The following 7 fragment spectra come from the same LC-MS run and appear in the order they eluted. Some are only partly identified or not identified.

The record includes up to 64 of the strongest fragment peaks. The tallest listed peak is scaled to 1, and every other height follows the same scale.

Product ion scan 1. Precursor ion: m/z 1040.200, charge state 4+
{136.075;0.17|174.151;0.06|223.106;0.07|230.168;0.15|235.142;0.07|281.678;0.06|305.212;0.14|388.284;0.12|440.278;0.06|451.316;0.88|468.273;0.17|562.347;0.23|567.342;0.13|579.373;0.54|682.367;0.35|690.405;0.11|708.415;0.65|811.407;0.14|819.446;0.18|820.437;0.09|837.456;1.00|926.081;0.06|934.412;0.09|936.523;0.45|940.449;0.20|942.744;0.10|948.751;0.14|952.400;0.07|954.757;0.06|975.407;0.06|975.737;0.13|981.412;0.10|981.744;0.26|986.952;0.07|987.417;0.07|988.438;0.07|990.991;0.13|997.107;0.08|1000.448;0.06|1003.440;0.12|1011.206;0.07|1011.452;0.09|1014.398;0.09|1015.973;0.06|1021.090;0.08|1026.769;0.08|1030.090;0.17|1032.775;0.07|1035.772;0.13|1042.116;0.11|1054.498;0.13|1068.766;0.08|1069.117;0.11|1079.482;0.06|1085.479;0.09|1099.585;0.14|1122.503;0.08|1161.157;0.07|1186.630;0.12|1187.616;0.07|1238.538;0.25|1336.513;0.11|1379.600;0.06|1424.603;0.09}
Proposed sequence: [TMTpro]-YVDEENS[Phospho]DGETS[Phospho]NHRLQETSSQSYVEEQK[TMTpro] at M+1 (0.25) / [TMTpro]-YVDEENS[Phospho]DGETSNHRLQETS[Phospho]SQSYVEEQK[TMTpro] at M+1 (0.20) / [TMTpro]-YVDEENS[Phospho]DGETSNHRLQETSS[Phospho]QSYVEEQK[TMTpro] at M+1 (0.15) / [TMTpro]-YVDEENS[Phospho]DGETSNHRLQET[Phospho]SSQSYVEEQK[TMTpro] at M+1 (0.10)
The site of the modification is ambiguous.
Observed mass: 4156.771 Da (M+1 peak)
Fragment matches (first sequence): imm(Y) at 136.08, y2-NH3^2 at 281.68, intact tag at 305.21, a1 at 440.28, y1 at 451.32, b1 at 468.27, y2-NH3 at 562.35, b2 at 567.34, y2 at 579.37, b3 at 682.37, y3-H2O at 690.41, y3 at 708.42, b4 at 811.41, y4-H2O at 819.45, y4-NH3 at 820.44, y4 at 837.46, y5 at 936.52, b5 at 940.45, b6 at 1054.50, y6 at 1099.59, b8-H3PO4 at 1238.54, b8 at 1336.51, b10-H3PO4 at 1424.60

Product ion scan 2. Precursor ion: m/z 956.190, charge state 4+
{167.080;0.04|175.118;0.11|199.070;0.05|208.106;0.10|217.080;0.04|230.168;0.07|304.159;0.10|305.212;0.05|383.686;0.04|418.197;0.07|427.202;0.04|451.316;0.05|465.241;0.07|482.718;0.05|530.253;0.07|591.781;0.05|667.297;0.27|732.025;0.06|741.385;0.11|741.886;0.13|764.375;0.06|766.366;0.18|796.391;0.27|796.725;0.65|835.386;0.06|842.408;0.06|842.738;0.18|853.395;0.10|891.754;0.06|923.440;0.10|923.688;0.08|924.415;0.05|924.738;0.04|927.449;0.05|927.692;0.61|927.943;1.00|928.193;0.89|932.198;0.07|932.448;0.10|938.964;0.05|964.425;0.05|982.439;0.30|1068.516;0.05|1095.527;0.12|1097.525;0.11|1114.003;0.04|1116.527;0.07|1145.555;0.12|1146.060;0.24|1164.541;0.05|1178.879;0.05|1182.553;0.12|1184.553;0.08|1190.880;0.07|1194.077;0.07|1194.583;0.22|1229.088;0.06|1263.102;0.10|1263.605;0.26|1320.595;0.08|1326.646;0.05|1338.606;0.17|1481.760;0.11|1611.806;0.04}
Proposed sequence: [TMTpro]-QNDAYGQC[Carbamidomethyl]AMTMSHGVQNASRTQGDGDWK[TMTpro] (0.30) / [TMTpro]-NSTEDIMSLSTQGDYIN[Deamidated]LQTK[TMTpro]SSSWSC[Carbamidomethyl]C[Carbamidomethyl] (0.15) / [TMTpro]-NSTEDIMSLSTQGDYINLQTK[TMTpro]SSSWSC[Carbamidomethyl]C[Carbamidomethyl] at M+1 (0.05)
Observed mass: 3820.731 Da
Fragment matches (first sequence): intact tag at 305.21, y1 at 451.32

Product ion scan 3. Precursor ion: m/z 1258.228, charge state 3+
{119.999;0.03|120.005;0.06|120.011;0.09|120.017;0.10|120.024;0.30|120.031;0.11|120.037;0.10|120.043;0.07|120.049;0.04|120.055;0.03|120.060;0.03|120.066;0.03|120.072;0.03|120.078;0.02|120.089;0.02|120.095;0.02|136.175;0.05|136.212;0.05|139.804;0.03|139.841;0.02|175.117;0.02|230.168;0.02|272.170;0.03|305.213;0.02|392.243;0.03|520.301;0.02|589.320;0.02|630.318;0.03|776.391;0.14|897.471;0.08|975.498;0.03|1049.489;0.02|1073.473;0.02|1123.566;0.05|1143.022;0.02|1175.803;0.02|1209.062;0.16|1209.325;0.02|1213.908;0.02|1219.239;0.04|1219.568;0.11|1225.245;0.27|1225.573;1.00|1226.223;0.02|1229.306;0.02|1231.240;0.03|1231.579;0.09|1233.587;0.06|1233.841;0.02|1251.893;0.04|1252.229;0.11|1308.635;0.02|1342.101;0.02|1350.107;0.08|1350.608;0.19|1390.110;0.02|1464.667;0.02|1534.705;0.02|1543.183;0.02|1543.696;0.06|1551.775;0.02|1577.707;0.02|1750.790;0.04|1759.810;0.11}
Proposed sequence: [TMTpro]-SQS[Phospho]GTLDGESAAWSASGEDSRGQPEGPLPSSSPR at M+1 (0.80) / [TMTpro]-SQSGT[Phospho]LDGESAAWSASGEDSRGQPEGPLPSSSPR at M+1 (0.10)
The site of the modification is ambiguous.
Observed mass: 3771.662 Da (M+1 peak)
Fragment matches (first sequence): y1 at 175.12, y2 at 272.17, intact tag at 305.21, b1 at 392.24, b2 at 520.30, b3-H3PO4 at 589.32, y6 at 630.32, y15^2 at 776.39, y9 at 897.47, b7-H3PO4 at 975.50, y21^2 at 1049.49, b7 at 1073.47, y11 at 1123.57, parent-H3PO4^3 at 1225.25, parent-H3PO4^3 isotope at 1225.57, parent-H2O^3 at 1251.89, parent-NH3^3 at 1252.23, y13 at 1308.64, y27^2 at 1350.11, y27^2 isotope at 1350.61, y31^2 at 1543.18, y31^2 isotope at 1543.70, y15 at 1551.78, y32-H3PO4^2 at 1577.71

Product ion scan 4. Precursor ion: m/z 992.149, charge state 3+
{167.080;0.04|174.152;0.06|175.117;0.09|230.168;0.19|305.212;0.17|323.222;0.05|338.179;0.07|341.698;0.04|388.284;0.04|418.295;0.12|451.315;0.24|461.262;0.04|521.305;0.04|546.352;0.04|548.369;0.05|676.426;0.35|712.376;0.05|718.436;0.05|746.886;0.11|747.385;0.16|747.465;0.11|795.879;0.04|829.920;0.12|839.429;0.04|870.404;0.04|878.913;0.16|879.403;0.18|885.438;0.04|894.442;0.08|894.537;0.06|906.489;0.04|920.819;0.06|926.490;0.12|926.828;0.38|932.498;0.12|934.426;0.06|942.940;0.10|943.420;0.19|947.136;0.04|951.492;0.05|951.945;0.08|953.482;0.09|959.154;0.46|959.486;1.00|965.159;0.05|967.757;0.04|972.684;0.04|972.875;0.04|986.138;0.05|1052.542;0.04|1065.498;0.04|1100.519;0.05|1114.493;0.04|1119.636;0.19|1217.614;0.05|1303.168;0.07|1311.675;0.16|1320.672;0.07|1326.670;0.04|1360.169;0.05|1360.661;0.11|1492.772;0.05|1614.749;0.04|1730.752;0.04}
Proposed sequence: [TMTpro]-LQTATMETSRS[Phospho]PS[Phospho]PQFAPQK[TMTpro] at M+1 (0.90)
Observed mass: 2973.425 Da (M+1 peak)
Order not fixed by the main ion series: T3-A4, T5-R10, P12-S13, P14-Q15, P18-Q19
Fragment matches: intact tag at 305.21, b1 at 418.30, y1 at 451.32, b2 at 546.35, y3 at 676.43, b10^2 at 712.38, b4 at 718.44, b11-H3PO4^2 at 746.89, b11-H3PO4^2 isotope at 747.39, y4 at 747.47, b11^2 at 795.88, b13-H3PO4^2 at 878.91, y5 at 894.54, b6-H2O at 932.50, parent-H3PO4^3 at 959.15, parent-H3PO4^3 isotope at 959.49, parent-NH3^3 at 986.14, b17-H3PO4^2 at 1100.52, y7 at 1119.64, b11-H3PO4 at 1492.77

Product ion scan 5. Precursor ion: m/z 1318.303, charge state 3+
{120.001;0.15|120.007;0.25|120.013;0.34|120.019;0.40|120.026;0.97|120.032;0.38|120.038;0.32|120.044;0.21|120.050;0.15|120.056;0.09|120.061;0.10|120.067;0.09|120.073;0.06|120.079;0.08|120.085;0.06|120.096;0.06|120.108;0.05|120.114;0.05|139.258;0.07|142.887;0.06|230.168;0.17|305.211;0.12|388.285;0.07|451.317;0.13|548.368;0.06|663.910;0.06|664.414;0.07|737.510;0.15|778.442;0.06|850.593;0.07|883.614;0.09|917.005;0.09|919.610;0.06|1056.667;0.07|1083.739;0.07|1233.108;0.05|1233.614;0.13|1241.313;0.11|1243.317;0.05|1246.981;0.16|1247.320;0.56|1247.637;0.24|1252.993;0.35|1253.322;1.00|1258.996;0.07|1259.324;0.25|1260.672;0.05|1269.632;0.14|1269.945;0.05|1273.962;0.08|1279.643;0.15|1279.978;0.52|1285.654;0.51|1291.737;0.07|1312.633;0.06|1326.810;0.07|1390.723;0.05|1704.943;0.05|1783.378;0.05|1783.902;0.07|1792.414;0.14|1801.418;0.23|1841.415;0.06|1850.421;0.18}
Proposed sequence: [TMTpro]-K[TMTpro]LS[Phospho]SSS[Phospho]EPYEEDEFNDDQSIK[TMTpro]K[TMTpro] at M+1 (0.25) / [TMTpro]-K[TMTpro]LS[Phospho]S[Phospho]SSEPYEEDEFNDDQSIK[TMTpro]K[TMTpro] at M+1 (0.20) / [TMTpro]-K[TMTpro]LS[Phospho]SS[Phospho]SEPYEEDEFNDDQSIK[TMTpro]K[TMTpro] at M+1 (0.20) / [TMTpro]-K[TMTpro]LSS[Phospho]SS[Phospho]EPYEEDEFNDDQSIK[TMTpro]K[TMTpro] at M+1 (0.10)
The site of the modification is ambiguous.
Observed mass: 3951.887 Da (M+1 peak)
Fragment matches (first sequence): imm(F) at 120.08, intact tag at 305.21, y1 at 451.32, y6^2 at 663.91, y6^2 isotope at 664.41, b1 at 737.51, y8^2 at 778.44, b2 at 850.59, y2 at 883.61, b3-H3PO4 at 919.61, y4 at 1083.74, y15^2 at 1233.11, y15^2 isotope at 1233.61, b6-H3PO4 at 1260.67, y6 at 1326.81

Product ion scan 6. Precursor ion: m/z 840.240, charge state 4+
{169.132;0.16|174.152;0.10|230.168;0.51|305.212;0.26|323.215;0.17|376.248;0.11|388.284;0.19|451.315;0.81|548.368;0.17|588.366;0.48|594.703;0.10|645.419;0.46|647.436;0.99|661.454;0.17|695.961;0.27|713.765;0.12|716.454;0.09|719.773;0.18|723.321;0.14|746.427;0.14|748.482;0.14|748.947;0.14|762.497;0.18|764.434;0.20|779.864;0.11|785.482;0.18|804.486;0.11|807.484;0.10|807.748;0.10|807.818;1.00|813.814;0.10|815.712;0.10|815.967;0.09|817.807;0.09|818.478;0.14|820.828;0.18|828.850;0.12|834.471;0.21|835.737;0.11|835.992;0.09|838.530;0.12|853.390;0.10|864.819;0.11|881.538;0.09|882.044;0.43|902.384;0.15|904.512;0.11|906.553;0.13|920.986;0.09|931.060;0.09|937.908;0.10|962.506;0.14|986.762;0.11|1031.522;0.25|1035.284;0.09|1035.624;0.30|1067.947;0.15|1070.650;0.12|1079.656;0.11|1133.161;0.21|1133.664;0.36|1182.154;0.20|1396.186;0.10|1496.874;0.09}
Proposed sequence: [TMTpro]-K[TMTpro]S[Phospho]PSGPVK[TMTpro]SPPLSPVGTTPVK[TMTpro] at M+1 (0.65) / [TMTpro]-K[TMTpro]SPS[Phospho]GPVK[TMTpro]SPPLSPVGTTPVK[TMTpro] at M+1 (0.15) / [TMTpro]-K[TMTpro]SPSGPVK[TMTpro]S[Phospho]PPLSPVGTTPVK[TMTpro] at M+1 (0.05)
The site of the modification is ambiguous.
Observed mass: 3356.931 Da (M+1 peak)
Fragment matches (first sequence): intact tag at 305.21, y1 at 451.32, y3 at 647.44, internal PVK[TMTpro]S at 716.45, y4 at 748.48, y12^2 at 748.95, b15^3 at 817.81, y19^3 at 818.48, parent-NH3^4 at 835.74, parent-NH3^4 isotope at 835.99, b8-H3PO4^2 at 838.53, b9-H3PO4^2 at 882.04, b2 at 904.51, y6 at 906.55, b12-H3PO4^2 at 1035.62, y12 at 1496.87

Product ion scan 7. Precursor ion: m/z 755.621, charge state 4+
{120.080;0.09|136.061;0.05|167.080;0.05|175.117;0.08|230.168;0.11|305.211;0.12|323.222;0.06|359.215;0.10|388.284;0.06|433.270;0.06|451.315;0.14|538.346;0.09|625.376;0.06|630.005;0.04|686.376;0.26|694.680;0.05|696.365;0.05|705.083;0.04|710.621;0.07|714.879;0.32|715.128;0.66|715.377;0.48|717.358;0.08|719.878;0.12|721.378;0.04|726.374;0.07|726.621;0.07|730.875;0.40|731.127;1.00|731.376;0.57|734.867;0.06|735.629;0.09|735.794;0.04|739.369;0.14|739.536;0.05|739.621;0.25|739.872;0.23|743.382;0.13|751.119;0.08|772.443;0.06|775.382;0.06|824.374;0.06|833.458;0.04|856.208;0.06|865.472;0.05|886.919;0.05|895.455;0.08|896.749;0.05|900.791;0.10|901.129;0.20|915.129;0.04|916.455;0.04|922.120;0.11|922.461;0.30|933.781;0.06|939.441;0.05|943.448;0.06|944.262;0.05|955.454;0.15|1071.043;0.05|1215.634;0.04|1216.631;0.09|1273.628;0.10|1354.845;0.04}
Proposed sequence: [TMTpro]-GAAGRPLELSDFRM[Oxidation]EES[Phospho]FSSK[TMTpro] at M+1 (0.90)
Observed mass: 3018.455 Da (M+1 peak)
Order not fixed by the main ion series: G1-A2, A3-R5, P6-D11, F12-E16
Fragment matches: imm(F) at 120.08, intact tag at 305.21, b5^2 at 359.22, b2 at 433.27, y1 at 451.32, y2 at 538.35, y3 at 625.38, b11^2 at 686.38, parent-H3PO4^4 at 730.88, parent-H3PO4^4 isotope at 731.13, parent-H3PO4^4 2nd isotope at 731.38, parent-CH4SO^4 at 739.37, parent-CH4SO^4 isotope at 739.62, parent-CH4SO^4 2nd isotope at 739.87, parent-NH3^4 at 751.12, y4 at 772.44, y10-H3PO4^2 at 775.38, y10^2 at 824.37, y5 at 939.44

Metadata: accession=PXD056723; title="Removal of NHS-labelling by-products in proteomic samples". The study covers Homo sapiens and Bos taurus. The study develops a post-labelling treatment to reverse over-labelling of serine, threonine and tyrosine residues by NHS-ester isobaric (TMT) reagents, aiming to improve identification and quantitation. A BSA/casein digest was treated with methanol, ammonium hydroxide, hydroxylamine or methylamine, and TMTpro-labelled Expi293 human cell peptides were quenched with Tris, hydroxylamine or methylamine, then pooled and phospho-enriched to test compatibility with phosphopeptides. Recorded for this sample: strain: Expi293; material: cell line tryptic peptides; treatment: pooled quench conditions; extract: phosphopeptide enriched (Zr IMAC); pooled channels: Tris, hydroxylamine, methylamine quench. The proteins had been digested by trypsin. Acquisition: HCD on Orbitrap Ascend.